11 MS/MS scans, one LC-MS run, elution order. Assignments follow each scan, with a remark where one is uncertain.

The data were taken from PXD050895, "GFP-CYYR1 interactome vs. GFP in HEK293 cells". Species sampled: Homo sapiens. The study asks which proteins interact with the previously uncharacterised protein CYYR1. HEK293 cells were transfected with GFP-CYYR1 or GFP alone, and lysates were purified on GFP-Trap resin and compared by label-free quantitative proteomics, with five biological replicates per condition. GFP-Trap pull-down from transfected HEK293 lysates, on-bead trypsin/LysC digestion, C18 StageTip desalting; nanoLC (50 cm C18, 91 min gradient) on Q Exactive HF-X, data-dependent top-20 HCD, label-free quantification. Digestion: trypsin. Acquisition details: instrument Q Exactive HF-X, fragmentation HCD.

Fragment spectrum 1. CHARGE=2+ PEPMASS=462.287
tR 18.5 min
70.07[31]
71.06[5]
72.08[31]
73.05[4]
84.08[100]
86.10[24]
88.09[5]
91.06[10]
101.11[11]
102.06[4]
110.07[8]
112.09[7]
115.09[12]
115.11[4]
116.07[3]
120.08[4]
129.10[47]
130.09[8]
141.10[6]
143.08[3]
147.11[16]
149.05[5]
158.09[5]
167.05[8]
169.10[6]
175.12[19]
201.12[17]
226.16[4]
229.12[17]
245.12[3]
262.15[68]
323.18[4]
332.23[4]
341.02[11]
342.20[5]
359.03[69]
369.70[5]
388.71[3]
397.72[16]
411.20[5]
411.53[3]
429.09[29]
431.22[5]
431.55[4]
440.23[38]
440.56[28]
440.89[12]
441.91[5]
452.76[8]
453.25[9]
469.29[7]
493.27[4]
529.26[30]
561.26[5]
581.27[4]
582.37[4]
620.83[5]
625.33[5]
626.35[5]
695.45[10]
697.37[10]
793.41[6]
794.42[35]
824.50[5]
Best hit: VELIHGKK (99%)
Elemental formula: C42H74N12O11; Species: Homo sapiens
What each peak is: immonium V = 72.08, immonium K-NH3 = 84.08, immonium L/I = 86.10, immonium K = 101.11, immonium E = 102.06, immonium H = 110.07, y(1)-H2O = 129.10, y(1)-NH3 = 130.09, y(1) = 147.11, a(2) = 201.12, b(2) = 229.12, y(3) = 332.23, b(3) = 342.20, y(4) = 469.29, y(5) = 582.37, y(6) = 695.45, y(7) = 824.50

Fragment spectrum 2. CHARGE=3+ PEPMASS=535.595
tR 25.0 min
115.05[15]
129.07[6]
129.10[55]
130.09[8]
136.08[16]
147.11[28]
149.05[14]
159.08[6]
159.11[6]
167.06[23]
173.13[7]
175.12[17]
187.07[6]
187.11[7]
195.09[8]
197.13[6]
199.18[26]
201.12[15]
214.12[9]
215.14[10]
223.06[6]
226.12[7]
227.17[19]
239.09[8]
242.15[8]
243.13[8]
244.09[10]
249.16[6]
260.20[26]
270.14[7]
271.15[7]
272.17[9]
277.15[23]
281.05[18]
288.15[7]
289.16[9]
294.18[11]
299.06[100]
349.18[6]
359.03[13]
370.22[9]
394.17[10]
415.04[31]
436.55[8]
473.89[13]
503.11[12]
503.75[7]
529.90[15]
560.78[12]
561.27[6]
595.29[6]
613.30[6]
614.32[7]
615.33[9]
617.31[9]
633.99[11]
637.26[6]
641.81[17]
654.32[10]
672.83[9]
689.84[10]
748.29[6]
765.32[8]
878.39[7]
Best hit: GGEQINKIQQDSGCK (99%)
Elemental formula: C64H109N21O25S; Species: Homo sapiens
What each peak is: b(2) = 115.05, y(1)-H2O = 129.10, y(1)-NH3 = 130.09, y(1) = 147.11, b(3) = 244.09, y(4) = 394.17, y(9)²⁺ = 503.75, y(10)²⁺ = 560.78, y(11)²⁺ = 617.31, y(6) = 637.26, y(12)-NH3²⁺ = 672.83, y(7)-NH3 = 748.29, y(7) = 765.32, y(8) = 878.39

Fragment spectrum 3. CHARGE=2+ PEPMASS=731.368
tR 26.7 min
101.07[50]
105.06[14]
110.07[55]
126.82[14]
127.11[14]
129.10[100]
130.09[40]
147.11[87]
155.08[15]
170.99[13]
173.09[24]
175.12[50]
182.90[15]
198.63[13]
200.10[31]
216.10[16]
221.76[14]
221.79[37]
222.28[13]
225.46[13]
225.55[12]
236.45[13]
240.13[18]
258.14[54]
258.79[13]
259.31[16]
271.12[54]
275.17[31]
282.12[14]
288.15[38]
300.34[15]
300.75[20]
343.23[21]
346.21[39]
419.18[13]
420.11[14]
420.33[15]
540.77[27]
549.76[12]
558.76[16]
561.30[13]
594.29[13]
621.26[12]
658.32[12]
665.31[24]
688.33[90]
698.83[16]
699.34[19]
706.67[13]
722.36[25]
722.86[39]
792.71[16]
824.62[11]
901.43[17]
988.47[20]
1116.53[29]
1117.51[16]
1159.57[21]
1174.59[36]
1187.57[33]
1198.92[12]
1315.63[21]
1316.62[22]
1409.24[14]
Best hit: MRPGVACSVSQAQK (90%)
Elemental formula: C59H104N20O19S2; Species: Homo sapiens
What each peak is: immonium Q = 101.07, y(1)-H2O = 129.10, y(1)-NH3 = 130.09, y(1) = 147.11, y(2)-NH3 = 258.14, b(2)-NH3 = 271.12, y(2) = 275.17, b(2) = 288.15, y(3) = 346.21, b(11)-H2O²⁺ = 549.76, b(11)²⁺ = 558.76, y(5) = 561.30, b(12)²⁺ = 594.29, b(13)²⁺ = 658.32, p-H2O²⁺ = 722.36, p-NH3²⁺ = 722.86, b(9) = 901.43, b(10) = 988.47, b(11) = 1116.53, a(12) = 1159.57, y(12) = 1174.59, b(12) = 1187.57, b(13) = 1315.63, b(13)+i = 1316.62

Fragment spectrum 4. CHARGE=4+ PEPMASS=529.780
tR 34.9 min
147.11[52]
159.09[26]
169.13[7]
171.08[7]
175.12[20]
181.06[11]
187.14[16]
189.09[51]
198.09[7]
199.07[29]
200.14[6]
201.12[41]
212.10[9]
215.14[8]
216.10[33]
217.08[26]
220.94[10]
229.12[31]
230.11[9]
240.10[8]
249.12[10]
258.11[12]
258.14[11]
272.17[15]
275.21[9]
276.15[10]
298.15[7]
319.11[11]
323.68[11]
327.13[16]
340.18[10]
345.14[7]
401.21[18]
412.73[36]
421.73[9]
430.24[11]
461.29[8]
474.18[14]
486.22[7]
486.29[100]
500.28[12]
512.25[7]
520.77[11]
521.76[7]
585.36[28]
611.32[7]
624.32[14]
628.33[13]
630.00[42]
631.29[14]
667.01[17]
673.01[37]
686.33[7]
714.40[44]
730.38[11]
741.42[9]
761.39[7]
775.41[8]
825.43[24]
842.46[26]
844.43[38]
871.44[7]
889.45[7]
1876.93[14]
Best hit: VEFNIRKPNEGADGQWKK (90%)
Elemental formula: C94H146N28O28; Species: Homo sapiens
What each peak is: y(1) = 147.11, immonium W = 159.09, a(2) = 201.12, b(2) = 229.12, EGA-H2O internal = 240.10, EGA internal = 258.11, y(2) = 275.21, y(5)²⁺ = 323.68, y(3) = 461.29, y(16)³⁺ = 630.00, y(17)³⁺ = 673.01, y(6) = 761.39, y(8)-H2O = 871.44, y(8) = 889.45

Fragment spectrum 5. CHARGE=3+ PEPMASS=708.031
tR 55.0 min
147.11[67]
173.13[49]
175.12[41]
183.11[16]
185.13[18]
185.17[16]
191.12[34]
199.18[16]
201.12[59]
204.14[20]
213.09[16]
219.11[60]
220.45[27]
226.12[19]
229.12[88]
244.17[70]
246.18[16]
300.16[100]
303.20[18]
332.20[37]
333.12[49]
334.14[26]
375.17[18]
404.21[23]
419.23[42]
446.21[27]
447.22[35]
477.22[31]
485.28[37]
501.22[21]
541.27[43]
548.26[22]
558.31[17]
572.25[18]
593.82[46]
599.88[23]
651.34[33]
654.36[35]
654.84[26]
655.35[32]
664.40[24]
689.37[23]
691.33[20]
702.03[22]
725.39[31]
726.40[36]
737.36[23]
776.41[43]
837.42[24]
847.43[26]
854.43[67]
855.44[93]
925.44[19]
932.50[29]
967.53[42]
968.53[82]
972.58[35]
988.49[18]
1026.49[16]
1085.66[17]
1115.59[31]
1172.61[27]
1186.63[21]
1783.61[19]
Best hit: TIHTFQGSEEQTVVYVVGK (60%)
What each peak is: y(1) = 147.11, y(2) = 204.14, y(3) = 303.20, y(6) = 664.40, p-H2O³⁺ = 702.03, b(18)²⁺ = 988.49
Probable second peptide in the scan: LDAFIEALHQEK (2+), giving b(2) = 229.12, b(3) = 300.16, y(3) = 404.21, b(4) = 447.22, y(4) = 541.27, y(5) = 654.36, y(6) = 725.39, y(8) = 967.53

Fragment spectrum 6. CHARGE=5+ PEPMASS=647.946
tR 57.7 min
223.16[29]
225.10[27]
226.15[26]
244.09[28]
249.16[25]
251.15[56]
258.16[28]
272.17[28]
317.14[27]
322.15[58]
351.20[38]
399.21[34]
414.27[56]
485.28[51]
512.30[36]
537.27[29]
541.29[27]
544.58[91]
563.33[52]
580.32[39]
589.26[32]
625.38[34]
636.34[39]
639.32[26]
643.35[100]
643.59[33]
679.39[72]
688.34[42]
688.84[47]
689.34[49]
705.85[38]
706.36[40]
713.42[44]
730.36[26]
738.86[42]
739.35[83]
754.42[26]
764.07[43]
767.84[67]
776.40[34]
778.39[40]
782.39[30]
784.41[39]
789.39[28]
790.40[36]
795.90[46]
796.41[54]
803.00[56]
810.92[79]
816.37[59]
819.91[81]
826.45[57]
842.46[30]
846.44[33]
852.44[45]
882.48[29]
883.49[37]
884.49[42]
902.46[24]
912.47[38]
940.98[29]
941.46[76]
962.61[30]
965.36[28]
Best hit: TNTVKVPKPIKVLDAPGGGSVLVMEHMDM(+15.99)R (45%) / TNTVKVPKPIKVLDAPGGGSVLVM(+15.99)EHMDMR (10%) / TNTVKVPKPIKVLDAPGGGSVLVMEHM(+15.99)DMR (5%)
What each peak is, taking the likeliest candidate: y(2)-CH4SO = 258.16, b(3) = 317.14, y(2) = 322.15, y(15)³⁺ = 544.58, y(9)²⁺ = 589.26, y(14)²⁺ = 767.84, b(15)²⁺ = 803.00, y(15)²⁺ = 816.37, y(7) = 965.36
Probable second peptide in the scan: GLQKEEVVLLTHGDSVDKVADGFK (4+), giving y(3) = 351.20, y(5) = 537.27, y(6) = 636.34, b(7) = 784.41, b(8) = 883.49

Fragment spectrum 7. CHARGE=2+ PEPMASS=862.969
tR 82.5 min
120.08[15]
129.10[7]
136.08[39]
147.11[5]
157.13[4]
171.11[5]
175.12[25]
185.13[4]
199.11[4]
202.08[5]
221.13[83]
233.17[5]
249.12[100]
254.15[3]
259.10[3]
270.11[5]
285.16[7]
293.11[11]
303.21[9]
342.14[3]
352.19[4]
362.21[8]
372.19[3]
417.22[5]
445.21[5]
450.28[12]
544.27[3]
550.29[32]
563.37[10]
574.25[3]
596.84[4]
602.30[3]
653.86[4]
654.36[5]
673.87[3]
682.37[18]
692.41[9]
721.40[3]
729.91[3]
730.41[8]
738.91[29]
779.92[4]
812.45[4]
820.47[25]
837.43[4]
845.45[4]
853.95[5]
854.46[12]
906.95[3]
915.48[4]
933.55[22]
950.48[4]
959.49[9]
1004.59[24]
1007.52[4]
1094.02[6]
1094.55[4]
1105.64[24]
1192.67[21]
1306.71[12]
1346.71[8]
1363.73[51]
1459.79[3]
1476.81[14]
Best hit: KHNVELGITISSPSSR (90%)
Elemental formula: C73H125N23O25; Species: Homo sapiens
What each peak is: y(1) = 175.12, b(11)²⁺ = 596.84, y(6)-H2O = 602.30, b(6) = 721.40, p-NH3²⁺ = 854.46, b(10) = 1105.64, b(11) = 1192.67

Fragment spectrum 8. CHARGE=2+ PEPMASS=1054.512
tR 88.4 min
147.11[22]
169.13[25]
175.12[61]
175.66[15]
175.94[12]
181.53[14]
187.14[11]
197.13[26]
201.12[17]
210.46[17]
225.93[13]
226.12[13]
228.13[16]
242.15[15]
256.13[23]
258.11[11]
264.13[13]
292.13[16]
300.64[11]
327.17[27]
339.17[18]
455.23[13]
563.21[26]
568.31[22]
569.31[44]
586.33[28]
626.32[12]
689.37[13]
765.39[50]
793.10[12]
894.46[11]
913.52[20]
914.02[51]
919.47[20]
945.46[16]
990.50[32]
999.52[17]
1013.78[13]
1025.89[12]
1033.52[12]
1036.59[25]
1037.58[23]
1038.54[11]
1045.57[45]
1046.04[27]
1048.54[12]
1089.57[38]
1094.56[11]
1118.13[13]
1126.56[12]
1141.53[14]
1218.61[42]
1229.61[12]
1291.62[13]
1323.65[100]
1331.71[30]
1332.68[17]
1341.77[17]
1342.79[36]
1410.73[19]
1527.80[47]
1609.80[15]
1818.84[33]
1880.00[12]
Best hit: QYSSDPVIEVAETCQLAVR (90%)
Elemental formula: C90H146N24O32S; Species: Homo sapiens
What each peak is: y(1) = 175.12, a(2) = 264.13, b(2) = 292.13, b(5)-H2O = 563.21, y(6) = 689.37, y(8) = 919.47, y(9) = 990.50, y(10) = 1089.57, y(11) = 1218.61, y(12) = 1331.71

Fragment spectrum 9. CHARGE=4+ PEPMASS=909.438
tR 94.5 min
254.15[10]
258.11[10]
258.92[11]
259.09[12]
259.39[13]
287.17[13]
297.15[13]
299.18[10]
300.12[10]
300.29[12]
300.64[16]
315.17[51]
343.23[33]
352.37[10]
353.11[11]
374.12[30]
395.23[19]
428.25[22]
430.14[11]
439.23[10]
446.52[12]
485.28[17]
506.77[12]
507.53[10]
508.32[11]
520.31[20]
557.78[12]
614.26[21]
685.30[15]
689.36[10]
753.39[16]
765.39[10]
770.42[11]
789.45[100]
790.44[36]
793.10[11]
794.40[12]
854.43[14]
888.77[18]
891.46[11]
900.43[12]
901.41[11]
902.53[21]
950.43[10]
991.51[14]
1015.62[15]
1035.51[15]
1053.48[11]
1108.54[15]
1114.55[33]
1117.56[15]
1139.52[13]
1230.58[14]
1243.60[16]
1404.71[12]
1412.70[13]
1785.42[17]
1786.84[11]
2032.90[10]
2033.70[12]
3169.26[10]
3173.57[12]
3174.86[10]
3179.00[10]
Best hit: DEELSSALEKMENQSENNDIDEVIIPTAPLYK (60%)
What each peak is: b(3) = 374.12, y(7)²⁺ = 395.23, y(9)²⁺ = 508.32, y(4) = 520.31, y(7) = 789.45, y(8) = 902.53, y(9) = 1015.62

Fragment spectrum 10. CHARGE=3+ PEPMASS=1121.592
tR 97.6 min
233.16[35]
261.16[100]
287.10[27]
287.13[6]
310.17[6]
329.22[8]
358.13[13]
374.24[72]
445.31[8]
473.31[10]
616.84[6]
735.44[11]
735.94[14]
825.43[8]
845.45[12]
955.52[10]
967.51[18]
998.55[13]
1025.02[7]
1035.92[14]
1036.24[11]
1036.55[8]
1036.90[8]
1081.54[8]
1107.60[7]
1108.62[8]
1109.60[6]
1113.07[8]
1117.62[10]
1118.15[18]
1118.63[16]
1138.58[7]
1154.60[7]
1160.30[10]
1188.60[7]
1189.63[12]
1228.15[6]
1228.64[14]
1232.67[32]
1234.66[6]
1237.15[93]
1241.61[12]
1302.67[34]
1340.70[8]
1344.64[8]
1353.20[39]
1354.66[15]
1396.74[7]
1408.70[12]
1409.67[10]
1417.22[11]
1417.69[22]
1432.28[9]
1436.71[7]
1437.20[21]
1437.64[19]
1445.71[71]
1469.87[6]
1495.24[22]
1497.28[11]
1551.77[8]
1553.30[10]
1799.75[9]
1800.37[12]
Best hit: FLLVGQTMPTLLDEDLTKDGIEALSSRPFR (90%)
Elemental formula: C150H244N38O47S; Species: Homo sapiens
What each peak is: a(2) = 233.16, b(2) = 261.16, GQT internal = 287.13, b(3) = 374.24, a(4) = 445.31, b(4) = 473.31, y(11)²⁺ = 616.84, y(15)²⁺ = 845.45, y(17)²⁺ = 967.51, y(18)²⁺ = 1025.02, y(19)²⁺ = 1081.54, y(21)²⁺ = 1188.60, y(22)-H2O²⁺ = 1228.15, y(22)-NH3²⁺ = 1228.64, y(11) = 1232.67, y(22)²⁺ = 1237.15, y(23)²⁺ = 1302.67, y(24)²⁺ = 1353.20, y(25)-NH3²⁺ = 1408.70, y(25)²⁺ = 1417.22, y(26)-H2O²⁺ = 1436.71, y(26)-NH3²⁺ = 1437.20, y(26)²⁺ = 1445.71, y(27)²⁺ = 1495.24

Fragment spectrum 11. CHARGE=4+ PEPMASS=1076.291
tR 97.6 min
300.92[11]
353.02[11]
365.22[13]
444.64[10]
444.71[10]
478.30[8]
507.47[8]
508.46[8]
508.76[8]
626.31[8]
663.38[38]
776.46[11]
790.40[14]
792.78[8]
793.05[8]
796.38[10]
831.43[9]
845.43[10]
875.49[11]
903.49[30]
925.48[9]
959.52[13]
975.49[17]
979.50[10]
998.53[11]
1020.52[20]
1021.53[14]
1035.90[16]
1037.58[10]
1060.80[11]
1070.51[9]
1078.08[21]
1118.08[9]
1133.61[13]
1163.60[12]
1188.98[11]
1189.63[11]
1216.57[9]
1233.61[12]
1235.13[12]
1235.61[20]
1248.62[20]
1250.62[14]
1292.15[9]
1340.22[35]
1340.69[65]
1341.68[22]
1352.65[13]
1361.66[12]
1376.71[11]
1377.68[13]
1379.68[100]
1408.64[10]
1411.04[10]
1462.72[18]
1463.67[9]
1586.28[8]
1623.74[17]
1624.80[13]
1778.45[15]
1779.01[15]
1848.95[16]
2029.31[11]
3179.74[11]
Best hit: LYEEVRIPYSEPM(+15.99)PLSFEEKPVYIQDLDEIGQLAFK (90%)
Elemental formula: C199H301N43O61S; Species: Homo sapiens
What each peak is: y(3) = 365.22, y(4) = 478.30, y(6) = 663.38, y(7) = 776.46, b(6) = 790.40, a(7) = 875.49, b(7) = 903.49, y(9) = 1020.52, y(19)²⁺ = 1118.08, y(10) = 1133.61, b(9) = 1163.60, b(10)-NH3 = 1233.61, y(21)²⁺ = 1235.13, y(11) = 1248.62, b(10) = 1250.62, y(23)²⁺ = 1340.22, b(11)-H2O = 1361.66, y(12) = 1376.71, b(11) = 1379.68, b(13) = 1623.74, y(16) = 1848.95